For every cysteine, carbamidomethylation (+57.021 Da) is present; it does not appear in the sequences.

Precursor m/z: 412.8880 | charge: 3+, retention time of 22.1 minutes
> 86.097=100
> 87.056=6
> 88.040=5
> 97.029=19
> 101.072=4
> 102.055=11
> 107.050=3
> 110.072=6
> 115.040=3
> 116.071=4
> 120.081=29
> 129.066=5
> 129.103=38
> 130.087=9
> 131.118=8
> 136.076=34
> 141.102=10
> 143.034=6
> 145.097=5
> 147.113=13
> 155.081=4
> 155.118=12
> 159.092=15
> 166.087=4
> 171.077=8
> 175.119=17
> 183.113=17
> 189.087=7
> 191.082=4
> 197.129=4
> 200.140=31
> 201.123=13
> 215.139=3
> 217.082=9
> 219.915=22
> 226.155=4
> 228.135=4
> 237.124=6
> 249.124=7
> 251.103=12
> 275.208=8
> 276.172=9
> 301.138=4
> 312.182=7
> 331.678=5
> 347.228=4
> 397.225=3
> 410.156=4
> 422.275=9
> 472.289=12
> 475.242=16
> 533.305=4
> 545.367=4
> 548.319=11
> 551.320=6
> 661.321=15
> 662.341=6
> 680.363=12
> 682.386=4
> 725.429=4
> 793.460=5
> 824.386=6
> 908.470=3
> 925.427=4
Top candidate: NITDIEEFKK (very high, 99%)
Calculated mass: 1235.6398 Da | Mass error: +1.9 ppm | Matched intensity: 44% | Source protein: acetate--CoA ligase (PF3D7_0627800, C6KTB4) | Location: 898-907 | Organism: Plasmodium falciparum | Observed mass: 1235.642 Da | Order not fixed by the main ion series: N1-I2
Interpreted peaks: 147.11 -> y1, 275.21 -> y2, 422.28 -> y3, 551.32 -> y4, 680.36 -> y5, 397.23 -> y6^2+, 908.47 -> y7, 228.14 -> b2, 129.10 -> y1-18, 130.09 -> y1-17, 533.31 -> y4-18, 331.68 -> y5-18^2+, 87.06 -> a1, 200.14 -> a2, 86.10 -> L/I immonium, 88.04 -> D immonium, 102.06 -> E immonium, 120.08 -> F immonium

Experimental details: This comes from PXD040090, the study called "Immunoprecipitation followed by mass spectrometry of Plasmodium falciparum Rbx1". Sample: Plasmodium falciparum 3D7. Experimental condition: treatment: Myc-Trap immunoprecipitation; extract: anti-Myc immunoprecipitate eluate. The enzyme used for digestion was trypsin. Instrument: Q Exactive HF (fragmentation by HCD).